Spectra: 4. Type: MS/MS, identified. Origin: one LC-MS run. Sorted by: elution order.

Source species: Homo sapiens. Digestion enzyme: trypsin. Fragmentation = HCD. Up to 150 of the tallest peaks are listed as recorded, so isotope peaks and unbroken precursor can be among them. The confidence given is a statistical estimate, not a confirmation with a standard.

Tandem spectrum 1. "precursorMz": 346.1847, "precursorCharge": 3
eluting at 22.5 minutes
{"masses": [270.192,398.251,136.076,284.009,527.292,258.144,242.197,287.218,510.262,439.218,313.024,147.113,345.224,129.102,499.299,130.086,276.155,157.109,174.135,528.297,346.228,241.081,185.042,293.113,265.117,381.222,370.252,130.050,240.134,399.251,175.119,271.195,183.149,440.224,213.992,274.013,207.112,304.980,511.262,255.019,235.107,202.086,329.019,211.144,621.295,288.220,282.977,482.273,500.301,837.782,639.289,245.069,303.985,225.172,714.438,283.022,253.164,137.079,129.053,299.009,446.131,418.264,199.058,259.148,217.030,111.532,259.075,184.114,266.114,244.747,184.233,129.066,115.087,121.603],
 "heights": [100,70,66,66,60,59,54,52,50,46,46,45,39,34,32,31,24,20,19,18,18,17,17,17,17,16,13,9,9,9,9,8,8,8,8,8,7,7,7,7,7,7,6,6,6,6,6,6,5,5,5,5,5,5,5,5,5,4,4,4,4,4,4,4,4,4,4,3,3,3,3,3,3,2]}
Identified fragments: 147.113 [y1+ +K]; 276.155 [y2+ +E]; 439.218 [y3+ +Y]; 270.192 [b2+ +RI]; 398.251 [b3+ +Q]; 527.292 [b4+ +E]; 129.102 [y1-H2O+]; 130.086 [y1-NH3+]; 258.144 [y2-H2O+]; 253.164 [b2-NH3+]; 381.222 [b3-NH3+]; 242.197 [a2+]; 370.252 [a3+]; 499.299 [a4+]; 207.112 [int. AY-CO]; 235.107 [int. AY]; 265.117 [int. YE-CO]; 293.113 [int. YE]; 136.076 [Imm-Y]; 137.079 [Imm-Y 13C]; 259.148 [y2-H2O+ 13C]; 271.195 [b2+ 13C]; 399.251 [b3+ 13C]; 440.224 [y3+ 13C]; 500.301 [a4+ 13C]; 528.297 [b4+ 13C]
Possible peptides:
  RIQEAYEK (prob. 99%)
Molecular formula: C45H73N13O15; Observed mass: 1035.532 Da

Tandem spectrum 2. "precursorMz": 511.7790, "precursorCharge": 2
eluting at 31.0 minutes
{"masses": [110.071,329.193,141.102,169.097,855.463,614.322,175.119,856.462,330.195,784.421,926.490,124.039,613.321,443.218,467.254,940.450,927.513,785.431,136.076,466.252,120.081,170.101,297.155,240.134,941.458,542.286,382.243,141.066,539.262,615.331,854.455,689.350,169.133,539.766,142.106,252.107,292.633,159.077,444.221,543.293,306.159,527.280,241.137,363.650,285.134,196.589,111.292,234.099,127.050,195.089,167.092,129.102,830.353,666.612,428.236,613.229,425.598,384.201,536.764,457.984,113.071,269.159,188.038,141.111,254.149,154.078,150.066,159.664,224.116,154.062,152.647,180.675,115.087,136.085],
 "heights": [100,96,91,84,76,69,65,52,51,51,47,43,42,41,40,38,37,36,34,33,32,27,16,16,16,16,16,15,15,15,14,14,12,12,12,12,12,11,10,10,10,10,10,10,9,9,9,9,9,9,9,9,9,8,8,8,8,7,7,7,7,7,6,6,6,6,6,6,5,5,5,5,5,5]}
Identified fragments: 175.119 [y1+ +R]; 329.193 [y3+ +PG]; 466.252 [y4+ +H]; 613.321 [y5+ +F]; 854.455 [y8+ +AGL]; 169.097 [b2+ +PA]; 240.134 [b3+ +A]; 297.155 [b4+ +G]; 141.102 [a2+]; 269.159 [a4+]; 285.134 [int. FH]; 110.071 [Imm-H]; 120.081 [Imm-F]; 142.106 [a2+ 13C]; 170.101 [b2+ 13C]
Possible peptides:
  PAAGLFHPGR (prob. 99%)
Molecular formula: C47H71N15O11; Observed mass: 1021.543 Da

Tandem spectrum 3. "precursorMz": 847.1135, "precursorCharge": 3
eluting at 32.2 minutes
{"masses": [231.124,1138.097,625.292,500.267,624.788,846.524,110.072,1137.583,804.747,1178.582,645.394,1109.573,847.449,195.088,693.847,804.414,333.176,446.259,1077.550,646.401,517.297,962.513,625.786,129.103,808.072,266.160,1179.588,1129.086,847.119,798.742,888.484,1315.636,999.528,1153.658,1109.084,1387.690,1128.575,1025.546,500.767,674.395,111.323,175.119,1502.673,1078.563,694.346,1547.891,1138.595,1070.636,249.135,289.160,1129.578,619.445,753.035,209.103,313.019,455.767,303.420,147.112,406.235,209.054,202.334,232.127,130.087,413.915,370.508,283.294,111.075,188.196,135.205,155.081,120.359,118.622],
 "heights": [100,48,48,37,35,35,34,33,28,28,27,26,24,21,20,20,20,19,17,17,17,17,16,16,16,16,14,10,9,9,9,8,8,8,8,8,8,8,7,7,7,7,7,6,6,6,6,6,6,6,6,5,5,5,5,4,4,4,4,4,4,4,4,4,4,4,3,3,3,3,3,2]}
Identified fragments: 147.112 [y1+ +K]; 333.176 [y3+ +GE]; 446.259 [y4+ +L]; 517.297 [y5+ +A]; 645.394 [y6+ +K]; 962.513 [y9+ +TTD]; 1077.550 [y10+ +D]; 1178.582 [y11+ +T]; 1315.636 [y12+ +H]; 693.847 [y13++ +A]; 1109.084 [y21++]; 1137.583 [y22++ +G]; 804.414 [y23+++ +H]; 266.160 [b2+ +KH]; 1153.658 [b11+]; 129.103 [y1-H2O+]; 130.087 [y1-NH3+]; 500.267 [y5-NH3+]; 1128.575 [y22-H2O++]; 249.135 [b2-NH3+]; 155.081 [int. GP]; 195.088 [int. HG]; 209.103 [int. AH]; 110.072 [Imm-H]; 111.075 [Imm-H 13C]; 646.401 [y6+ 13C]; 694.346 [y13++ 13C]; 804.747 [y23+++ 13C]; 1129.086 [y22-H2O++ 13C]; 1129.578 [y22-H2O++ 13C2]; 1179.588 [y11+ 13C]
Possible peptides:
  KHGPVGLLHVDAHTDTTDKALGEK (prob. 99%)
Molecular formula: C110H179N33O36; Observed mass: 2538.319 Da

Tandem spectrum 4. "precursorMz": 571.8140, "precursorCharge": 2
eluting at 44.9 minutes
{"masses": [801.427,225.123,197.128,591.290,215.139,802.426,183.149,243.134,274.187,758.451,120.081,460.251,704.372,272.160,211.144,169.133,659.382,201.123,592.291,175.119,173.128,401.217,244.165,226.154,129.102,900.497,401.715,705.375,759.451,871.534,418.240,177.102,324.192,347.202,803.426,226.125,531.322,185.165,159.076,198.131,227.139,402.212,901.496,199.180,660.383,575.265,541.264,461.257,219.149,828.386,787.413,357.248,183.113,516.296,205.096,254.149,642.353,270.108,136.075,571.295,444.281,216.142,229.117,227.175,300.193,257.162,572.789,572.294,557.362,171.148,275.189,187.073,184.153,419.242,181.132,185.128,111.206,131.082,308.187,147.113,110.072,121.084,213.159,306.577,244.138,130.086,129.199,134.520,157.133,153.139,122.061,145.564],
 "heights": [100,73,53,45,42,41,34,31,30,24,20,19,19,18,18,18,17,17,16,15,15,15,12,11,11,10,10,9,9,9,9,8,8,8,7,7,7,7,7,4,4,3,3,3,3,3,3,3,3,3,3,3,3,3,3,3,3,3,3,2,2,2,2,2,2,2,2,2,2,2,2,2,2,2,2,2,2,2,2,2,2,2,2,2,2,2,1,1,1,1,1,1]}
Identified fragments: 175.119 [y1+ +R]; 274.187 [y2+ +V]; 460.251 [y4+ +GE]; 591.290 [y5+ +M]; 704.372 [y6+ +L]; 801.427 [y7+ +P]; 401.217 [y7++]; 900.497 [y8+ +V]; 243.134 [b2+ +(ac)-SL]; 257.162 [y2-NH3+]; 225.123 [b2-H2O+]; 324.192 [b3-H2O+]; 215.139 [a2+]; 159.076 [int. GE-CO]; 169.133 [int. VP-CO]; 183.149 [int. PL-CO]; 185.165 [int. LV-CO]; 187.073 [int. GE]; 197.128 [int. VP]; 201.123 [int. EV-CO]; 211.144 [int. PL]; 213.159 [int. LV]; 229.117 [int. EV]; 184.153 [int. PL-CO 13C]; 198.131 [int. VP 13C]; 216.142 [a2+ 13C]; 226.125 [b2-H2O+ 13C]; 244.138 [b2+ 13C]; 275.189 [y2+ 13C]; 401.715 [y7++ 13C]; 461.257 [y4+ 13C]; 592.291 [y5+ 13C]; 705.375 [y6+ 13C]; 802.426 [y7+ 13C]; 803.426 [y7+ 13C2]; 901.496 [y8+ 13C]
Possible peptides:
  (ac)-SLVPLMGEVR (prob. 99%)
Molecular formula: C50H87N13O15S; Observed mass: 1141.613 Da